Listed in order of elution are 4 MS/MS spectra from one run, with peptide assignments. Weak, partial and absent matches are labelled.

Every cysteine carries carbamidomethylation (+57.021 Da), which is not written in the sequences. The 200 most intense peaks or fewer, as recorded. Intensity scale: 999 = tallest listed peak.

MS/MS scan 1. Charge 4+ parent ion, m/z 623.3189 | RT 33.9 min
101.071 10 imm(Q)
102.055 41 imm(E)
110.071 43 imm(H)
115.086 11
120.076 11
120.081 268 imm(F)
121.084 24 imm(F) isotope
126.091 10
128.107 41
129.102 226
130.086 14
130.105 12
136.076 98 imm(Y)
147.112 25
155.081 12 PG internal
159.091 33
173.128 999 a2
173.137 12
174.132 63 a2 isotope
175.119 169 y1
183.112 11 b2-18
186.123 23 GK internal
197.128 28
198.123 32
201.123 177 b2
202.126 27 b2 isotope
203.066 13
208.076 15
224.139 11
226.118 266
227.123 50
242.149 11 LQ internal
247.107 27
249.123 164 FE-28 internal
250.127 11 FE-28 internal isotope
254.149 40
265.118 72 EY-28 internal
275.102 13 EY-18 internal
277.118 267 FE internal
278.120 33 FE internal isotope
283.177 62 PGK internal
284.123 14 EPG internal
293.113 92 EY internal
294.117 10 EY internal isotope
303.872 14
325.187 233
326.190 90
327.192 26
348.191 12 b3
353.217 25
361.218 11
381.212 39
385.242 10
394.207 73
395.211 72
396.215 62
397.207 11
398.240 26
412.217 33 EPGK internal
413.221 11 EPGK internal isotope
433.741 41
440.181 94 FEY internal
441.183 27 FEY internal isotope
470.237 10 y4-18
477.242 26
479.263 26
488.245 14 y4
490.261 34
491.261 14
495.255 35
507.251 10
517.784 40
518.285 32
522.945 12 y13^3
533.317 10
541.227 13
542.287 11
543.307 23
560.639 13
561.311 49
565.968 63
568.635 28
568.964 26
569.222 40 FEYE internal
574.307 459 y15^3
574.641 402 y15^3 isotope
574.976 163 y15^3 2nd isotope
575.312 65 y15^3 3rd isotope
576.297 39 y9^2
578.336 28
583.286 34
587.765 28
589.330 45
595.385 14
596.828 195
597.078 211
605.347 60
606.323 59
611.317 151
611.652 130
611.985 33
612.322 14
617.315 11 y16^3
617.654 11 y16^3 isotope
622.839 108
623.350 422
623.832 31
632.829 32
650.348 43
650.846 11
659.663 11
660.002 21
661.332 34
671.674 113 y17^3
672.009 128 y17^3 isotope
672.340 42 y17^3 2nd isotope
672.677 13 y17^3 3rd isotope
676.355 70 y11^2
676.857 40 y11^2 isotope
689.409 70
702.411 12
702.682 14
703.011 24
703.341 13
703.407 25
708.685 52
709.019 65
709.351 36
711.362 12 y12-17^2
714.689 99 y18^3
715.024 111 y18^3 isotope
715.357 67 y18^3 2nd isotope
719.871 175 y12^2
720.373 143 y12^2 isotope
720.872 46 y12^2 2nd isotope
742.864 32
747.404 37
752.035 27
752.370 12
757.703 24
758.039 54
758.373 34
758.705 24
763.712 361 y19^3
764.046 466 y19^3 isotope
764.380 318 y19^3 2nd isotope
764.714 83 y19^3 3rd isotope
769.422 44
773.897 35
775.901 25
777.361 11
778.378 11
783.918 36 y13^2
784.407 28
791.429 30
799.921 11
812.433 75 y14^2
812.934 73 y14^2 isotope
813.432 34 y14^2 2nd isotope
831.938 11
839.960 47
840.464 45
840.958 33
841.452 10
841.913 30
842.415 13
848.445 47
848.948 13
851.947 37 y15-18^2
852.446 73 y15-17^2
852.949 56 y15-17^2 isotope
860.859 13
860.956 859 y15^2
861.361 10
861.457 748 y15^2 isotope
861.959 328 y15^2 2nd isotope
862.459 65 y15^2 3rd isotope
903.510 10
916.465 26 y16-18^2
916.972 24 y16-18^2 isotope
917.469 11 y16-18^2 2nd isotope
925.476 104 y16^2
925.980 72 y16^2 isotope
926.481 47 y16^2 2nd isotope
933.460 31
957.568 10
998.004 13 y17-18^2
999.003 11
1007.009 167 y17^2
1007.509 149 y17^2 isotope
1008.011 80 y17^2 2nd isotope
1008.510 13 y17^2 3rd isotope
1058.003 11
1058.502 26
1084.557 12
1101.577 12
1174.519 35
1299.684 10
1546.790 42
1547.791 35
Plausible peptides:
1. SIFEYEPGKSSILQHERPTDR selected as M+1 (confidence 0.99)
Modified residues: none
Chemical formula: C109H169N31O36
Matched intensity: 65%
Cleavages seen: 12 of 20
Neutral mass: 2489.246 Da (M+1 peak)

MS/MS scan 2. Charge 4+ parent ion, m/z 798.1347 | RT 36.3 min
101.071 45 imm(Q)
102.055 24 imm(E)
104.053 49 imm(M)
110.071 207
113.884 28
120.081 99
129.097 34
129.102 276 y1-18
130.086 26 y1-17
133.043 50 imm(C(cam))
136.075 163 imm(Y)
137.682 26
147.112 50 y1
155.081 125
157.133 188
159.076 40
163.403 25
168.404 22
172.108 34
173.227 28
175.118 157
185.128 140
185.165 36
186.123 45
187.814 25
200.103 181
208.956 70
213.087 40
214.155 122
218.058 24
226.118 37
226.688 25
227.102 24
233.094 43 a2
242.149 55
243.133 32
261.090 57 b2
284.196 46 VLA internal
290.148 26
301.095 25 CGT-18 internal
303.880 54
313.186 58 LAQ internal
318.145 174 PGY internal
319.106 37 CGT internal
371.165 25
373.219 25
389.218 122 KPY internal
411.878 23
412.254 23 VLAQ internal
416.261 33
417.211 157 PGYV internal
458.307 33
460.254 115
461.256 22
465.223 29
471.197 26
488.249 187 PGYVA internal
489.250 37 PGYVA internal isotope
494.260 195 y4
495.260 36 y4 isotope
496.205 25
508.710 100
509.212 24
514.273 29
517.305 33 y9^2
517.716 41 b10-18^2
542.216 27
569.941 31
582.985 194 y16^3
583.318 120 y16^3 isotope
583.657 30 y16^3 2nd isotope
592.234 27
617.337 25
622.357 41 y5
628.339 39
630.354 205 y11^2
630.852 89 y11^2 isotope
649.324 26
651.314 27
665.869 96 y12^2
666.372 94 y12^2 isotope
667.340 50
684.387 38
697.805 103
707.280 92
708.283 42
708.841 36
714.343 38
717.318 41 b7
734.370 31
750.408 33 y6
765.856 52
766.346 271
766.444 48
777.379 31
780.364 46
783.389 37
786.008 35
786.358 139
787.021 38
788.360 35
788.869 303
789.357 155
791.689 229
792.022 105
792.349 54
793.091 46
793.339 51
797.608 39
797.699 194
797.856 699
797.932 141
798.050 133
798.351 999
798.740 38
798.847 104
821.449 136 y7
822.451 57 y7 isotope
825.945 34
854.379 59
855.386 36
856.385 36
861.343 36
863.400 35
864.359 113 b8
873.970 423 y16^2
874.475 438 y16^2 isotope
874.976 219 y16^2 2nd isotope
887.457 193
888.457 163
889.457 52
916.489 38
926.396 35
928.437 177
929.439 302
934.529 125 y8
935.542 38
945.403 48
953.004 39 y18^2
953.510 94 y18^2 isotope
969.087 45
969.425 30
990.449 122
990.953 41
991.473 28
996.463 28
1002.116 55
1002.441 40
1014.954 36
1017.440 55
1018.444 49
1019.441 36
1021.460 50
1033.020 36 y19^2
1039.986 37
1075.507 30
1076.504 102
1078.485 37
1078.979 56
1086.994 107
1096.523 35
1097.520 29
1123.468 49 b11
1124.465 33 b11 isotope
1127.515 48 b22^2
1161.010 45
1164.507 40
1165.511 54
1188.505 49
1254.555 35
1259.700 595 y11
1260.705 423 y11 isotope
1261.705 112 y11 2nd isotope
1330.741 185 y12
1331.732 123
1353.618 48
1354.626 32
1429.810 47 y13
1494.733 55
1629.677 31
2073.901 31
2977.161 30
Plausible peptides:
1. MEGKGDVM[+15.9949]STACGTPGYVAPEVLAQKPYSK selected as M+2 (confidence 0.90)
Modified residues: oxidation on M8
Chemical formula: C137H219N35O46S3
Matched intensity: 38%
Cleavages seen: 16 of 29
Neutral mass: 3188.510 Da (M+2 peak)

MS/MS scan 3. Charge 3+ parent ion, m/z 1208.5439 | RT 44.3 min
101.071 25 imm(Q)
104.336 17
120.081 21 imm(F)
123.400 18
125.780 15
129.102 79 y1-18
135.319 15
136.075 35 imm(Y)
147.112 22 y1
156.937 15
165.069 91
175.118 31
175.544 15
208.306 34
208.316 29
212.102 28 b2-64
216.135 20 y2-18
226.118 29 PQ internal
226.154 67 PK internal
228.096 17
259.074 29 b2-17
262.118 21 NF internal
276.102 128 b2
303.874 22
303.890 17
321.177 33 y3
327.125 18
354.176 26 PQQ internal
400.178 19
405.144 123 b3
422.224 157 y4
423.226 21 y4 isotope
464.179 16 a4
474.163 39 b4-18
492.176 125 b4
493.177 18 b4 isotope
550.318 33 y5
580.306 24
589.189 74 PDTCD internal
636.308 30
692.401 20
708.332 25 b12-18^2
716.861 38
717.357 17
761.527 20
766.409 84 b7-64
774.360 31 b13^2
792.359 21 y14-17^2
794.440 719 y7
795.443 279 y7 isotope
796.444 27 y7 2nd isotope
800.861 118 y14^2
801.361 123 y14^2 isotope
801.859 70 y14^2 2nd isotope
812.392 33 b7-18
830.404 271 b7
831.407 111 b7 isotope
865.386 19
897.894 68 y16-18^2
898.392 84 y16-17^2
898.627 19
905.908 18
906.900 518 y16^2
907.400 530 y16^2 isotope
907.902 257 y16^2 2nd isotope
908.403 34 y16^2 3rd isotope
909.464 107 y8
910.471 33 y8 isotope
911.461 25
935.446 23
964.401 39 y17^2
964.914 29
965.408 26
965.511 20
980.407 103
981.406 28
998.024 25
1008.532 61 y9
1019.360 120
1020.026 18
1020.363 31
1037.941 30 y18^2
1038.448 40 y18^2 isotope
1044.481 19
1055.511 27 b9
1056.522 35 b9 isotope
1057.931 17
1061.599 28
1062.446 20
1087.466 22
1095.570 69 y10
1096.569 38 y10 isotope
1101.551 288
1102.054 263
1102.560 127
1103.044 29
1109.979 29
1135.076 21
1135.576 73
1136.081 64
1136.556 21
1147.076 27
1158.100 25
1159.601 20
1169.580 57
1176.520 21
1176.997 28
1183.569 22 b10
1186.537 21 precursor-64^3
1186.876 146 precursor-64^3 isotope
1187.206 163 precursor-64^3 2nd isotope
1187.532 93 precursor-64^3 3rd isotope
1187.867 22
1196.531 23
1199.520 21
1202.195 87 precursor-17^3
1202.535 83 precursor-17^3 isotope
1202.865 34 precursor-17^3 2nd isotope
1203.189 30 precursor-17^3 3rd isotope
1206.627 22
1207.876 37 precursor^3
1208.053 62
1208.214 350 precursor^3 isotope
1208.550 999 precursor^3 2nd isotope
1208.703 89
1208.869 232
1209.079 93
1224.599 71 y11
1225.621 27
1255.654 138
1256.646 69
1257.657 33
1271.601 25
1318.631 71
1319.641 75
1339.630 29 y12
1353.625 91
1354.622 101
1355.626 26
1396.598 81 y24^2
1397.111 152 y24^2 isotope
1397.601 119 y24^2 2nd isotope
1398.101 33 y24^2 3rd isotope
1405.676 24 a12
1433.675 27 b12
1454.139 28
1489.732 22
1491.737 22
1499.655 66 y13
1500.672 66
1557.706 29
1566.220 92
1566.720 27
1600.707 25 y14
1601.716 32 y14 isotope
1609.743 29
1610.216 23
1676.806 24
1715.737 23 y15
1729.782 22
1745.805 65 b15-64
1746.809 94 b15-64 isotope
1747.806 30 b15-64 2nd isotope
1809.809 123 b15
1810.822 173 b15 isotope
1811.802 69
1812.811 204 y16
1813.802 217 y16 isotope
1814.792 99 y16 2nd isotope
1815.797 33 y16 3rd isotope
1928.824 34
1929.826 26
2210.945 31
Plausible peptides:
1. M[+15.9949]QESPKLPQQSYNFDPDTCDESVDPFKTSSK selected as M+2 (confidence 0.98)
Modified residues: oxidation on M1
Chemical formula: C154H233N39O58S2
Matched intensity: 69%
Cleavages seen: 23 of 30
Neutral mass: 3622.610 Da (M+2 peak)

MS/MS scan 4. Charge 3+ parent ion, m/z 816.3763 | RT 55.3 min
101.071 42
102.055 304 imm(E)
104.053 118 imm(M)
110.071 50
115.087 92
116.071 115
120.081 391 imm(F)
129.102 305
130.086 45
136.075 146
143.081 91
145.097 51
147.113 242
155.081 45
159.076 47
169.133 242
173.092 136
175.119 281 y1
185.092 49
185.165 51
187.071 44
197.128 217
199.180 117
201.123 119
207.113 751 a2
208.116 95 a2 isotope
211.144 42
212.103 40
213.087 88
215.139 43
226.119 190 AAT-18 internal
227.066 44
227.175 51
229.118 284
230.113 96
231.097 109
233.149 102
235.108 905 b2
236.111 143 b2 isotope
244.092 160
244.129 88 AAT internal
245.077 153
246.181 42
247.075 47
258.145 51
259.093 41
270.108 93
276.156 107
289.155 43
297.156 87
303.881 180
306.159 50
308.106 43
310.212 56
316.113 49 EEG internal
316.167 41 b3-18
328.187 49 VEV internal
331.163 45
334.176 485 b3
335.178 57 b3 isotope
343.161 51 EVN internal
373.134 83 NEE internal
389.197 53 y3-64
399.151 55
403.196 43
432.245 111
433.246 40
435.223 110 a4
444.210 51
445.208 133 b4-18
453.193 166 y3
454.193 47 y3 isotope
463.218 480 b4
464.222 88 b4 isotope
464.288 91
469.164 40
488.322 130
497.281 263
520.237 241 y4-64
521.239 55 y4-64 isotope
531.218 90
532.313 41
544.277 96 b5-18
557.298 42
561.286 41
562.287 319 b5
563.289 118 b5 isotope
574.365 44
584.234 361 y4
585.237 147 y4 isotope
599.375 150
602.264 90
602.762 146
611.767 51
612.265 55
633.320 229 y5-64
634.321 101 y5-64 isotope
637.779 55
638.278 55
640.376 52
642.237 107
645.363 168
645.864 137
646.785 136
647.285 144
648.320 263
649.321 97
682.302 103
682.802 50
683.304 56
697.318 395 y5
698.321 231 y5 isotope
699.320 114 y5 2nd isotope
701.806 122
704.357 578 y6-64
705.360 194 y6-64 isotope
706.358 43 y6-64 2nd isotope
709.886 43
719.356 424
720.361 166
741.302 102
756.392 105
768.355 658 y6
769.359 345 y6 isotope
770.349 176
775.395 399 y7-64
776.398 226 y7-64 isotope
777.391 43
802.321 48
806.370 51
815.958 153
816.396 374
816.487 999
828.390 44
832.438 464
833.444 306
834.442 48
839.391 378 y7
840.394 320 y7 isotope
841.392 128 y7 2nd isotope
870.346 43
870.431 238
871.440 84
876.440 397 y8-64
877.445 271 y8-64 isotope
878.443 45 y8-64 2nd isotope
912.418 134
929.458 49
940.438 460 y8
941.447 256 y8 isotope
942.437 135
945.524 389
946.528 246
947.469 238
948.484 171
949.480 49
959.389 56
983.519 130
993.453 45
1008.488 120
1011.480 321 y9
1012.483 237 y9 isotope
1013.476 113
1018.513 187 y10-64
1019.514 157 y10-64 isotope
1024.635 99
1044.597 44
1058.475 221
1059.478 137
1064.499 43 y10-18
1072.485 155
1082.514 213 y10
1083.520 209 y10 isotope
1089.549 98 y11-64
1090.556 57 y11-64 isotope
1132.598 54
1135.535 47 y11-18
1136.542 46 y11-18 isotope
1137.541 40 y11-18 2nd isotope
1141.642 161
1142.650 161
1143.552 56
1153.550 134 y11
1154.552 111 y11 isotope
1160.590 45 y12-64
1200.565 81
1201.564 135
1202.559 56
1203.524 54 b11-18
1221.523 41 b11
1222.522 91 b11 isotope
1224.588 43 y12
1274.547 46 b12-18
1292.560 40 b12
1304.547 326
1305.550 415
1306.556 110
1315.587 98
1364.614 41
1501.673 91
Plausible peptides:
1. SFVEVNEEGTEAAAATAAIMMM[+15.9949]R selected as M+2 (confidence 0.55)
2. SFVEVNEEGTEAAAATAAIMM[+15.9949]MR selected as M+2 (confidence 0.45)
The site of the modification is ambiguous.
Neutral mass: 2446.107 Da (M+2 peak)

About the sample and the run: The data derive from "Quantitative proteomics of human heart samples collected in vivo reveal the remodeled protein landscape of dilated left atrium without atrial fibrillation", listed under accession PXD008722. Taxon: Homo sapiens. Experimental condition: material: right atrium biopsy; clinical group: mitral valve regurgitation; fraction: 8. Protein cleavage by trypsin. The instrument in this experiment was Q Exactive; ions were fragmented by HCD.